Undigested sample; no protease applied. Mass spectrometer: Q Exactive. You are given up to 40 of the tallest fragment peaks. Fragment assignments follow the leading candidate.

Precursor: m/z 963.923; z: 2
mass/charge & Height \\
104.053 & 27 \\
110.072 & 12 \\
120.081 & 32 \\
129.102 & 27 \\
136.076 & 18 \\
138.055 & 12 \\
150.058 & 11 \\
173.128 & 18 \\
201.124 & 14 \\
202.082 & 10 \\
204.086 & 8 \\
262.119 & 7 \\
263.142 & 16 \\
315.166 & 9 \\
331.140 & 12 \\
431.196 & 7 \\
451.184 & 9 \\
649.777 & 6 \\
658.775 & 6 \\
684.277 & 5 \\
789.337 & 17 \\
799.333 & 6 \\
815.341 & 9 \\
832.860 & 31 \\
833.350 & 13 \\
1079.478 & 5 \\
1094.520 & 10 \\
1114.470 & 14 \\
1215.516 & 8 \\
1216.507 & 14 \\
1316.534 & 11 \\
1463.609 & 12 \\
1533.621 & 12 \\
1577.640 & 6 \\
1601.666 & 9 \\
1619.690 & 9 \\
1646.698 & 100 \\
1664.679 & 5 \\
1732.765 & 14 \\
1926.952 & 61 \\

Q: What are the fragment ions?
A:
* 150.06 = y1
* 263.14 = y2
* 1079.48 = y9
* 431.20 = b4
* 1114.47 = b10
* 1215.52 = b11
* 658.78 = b12++
* 1463.61 = b13
* 789.34 = b14++
* 1664.68 = b15
* 832.86 = b15++
* 649.78 = b12-H2O++
* 1646.70 = b15-H2O
* 173.13 = internal SI-CO
* 201.12 = internal SI
* 202.08 = internal NS
* 262.12 = internal FN
* 315.17 = internal NSI
* 104.05 = imm M
* 110.07 = imm H
* 120.08 = imm F

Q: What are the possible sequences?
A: LGMESC[Carbamidomethyl]GIHETTFNSIM - 99%

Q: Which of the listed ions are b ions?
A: b4, b10, b11, b12, b13, b14 and b15.

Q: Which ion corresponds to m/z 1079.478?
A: The peak at m/z 1079.478 is the ion y9, which here means the last 9 residues (HETTFNSIM), charge 1+.

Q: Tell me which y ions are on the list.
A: y1, y2 and y9.